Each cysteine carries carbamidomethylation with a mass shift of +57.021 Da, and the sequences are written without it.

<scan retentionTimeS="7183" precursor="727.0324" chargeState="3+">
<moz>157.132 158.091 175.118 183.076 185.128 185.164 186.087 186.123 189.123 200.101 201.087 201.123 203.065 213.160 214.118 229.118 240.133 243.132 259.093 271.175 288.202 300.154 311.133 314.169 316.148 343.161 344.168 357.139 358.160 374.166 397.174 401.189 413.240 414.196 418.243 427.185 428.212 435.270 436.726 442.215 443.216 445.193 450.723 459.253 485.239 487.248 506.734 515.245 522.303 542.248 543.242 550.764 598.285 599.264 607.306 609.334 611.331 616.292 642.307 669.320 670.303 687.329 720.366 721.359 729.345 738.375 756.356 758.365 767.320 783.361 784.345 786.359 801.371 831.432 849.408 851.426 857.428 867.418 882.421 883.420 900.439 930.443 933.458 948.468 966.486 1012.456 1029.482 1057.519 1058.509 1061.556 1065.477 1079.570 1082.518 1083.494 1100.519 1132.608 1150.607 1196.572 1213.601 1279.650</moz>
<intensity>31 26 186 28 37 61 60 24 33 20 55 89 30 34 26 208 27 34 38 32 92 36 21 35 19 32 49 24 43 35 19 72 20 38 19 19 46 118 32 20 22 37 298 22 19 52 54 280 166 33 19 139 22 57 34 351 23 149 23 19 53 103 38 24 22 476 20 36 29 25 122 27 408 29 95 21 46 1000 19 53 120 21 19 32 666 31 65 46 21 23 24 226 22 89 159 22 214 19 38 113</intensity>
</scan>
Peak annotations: 175.118 (y1); 288.202 (y2); 435.270 (y3); 522.303 (y4); 609.334 (y5); 738.375 (y6); 867.418 (y7); 966.486 (y8); 1079.570 (y9); 1150.607 (y10); 1279.650 (y11); 374.166 (b3); 487.248 (b4); 616.292 (b5); 687.329 (b6); 344.168 (b6(2+)); 801.371 (b7); 401.189 (b7(2+)); 900.439 (b8); 450.723 (b8(2+)); 1029.482 (b9); 515.245 (b9(2+)); 1100.519 (b10); 550.764 (b10(2+)); 1213.601 (b11); 607.306 (b11(2+)); 721.359 (b13(2+)); 158.091 (y1-NH3); 271.175 (y2-NH3); 418.243 (y3-NH3); 720.366 (y6-H2O); 849.408 (y7-H2O); 948.468 (y8-H2O); 1061.556 (y9-H2O); 357.139 (b3-NH3); 598.285 (b5-H2O); 599.264 (b5-NH3); 669.320 (b6-H2O); 670.303 (b6-NH3); 783.361 (b7-H2O); 784.345 (b7-NH3); 882.421 (b8-H2O); 883.420 (b8-NH3); 1012.456 (b9-NH3); 506.734 (b9-NH3(2+)); 1082.518 (b10-H2O); 1083.494 (b10-NH3); 542.248 (b10-NH3(2+)); 1196.572 (b11-NH3); 459.253 (a4); 157.132 (int AL-CO); 183.076 (int EA-H2O); 185.128 (int AL); 185.164 (int LV-CO); 186.087 (int AN); 186.123 (int NV-CO); 201.087 (int EA); 201.123 (int DL-CO); 203.065 (int SD); 213.160 (int LV); 214.118 (int NV); 229.118 (int DL); 243.132 (int LE); 259.093 (int EE); 300.154 (int VEA); 314.169 (int LEA); 316.148 (int SDL); 343.161 (int NVE); 358.160 (int DLE); 413.240 (int VEAL); 414.196 (int EANV); 428.212 (int LEAN); 445.193 (int SDLE)
Ranked matches:
  [+43.0058]-KSDLEANVEALVEESSFLR 0.90
Modifications: carbamylation on the N-terminus
Mass error: -2.3 ppm
Matched intensity: 92%
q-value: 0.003
Source protein: Keratin, type II cuticular Hb5 (KRT85, P78386)
Location: 239-257
Species: Homo sapiens
Neutral mass: 2178.075 Da

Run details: Organism: Homo sapiens. For digestion, trypsin was used. The instrument was Q Exactive, and the fragmentation method was HCD.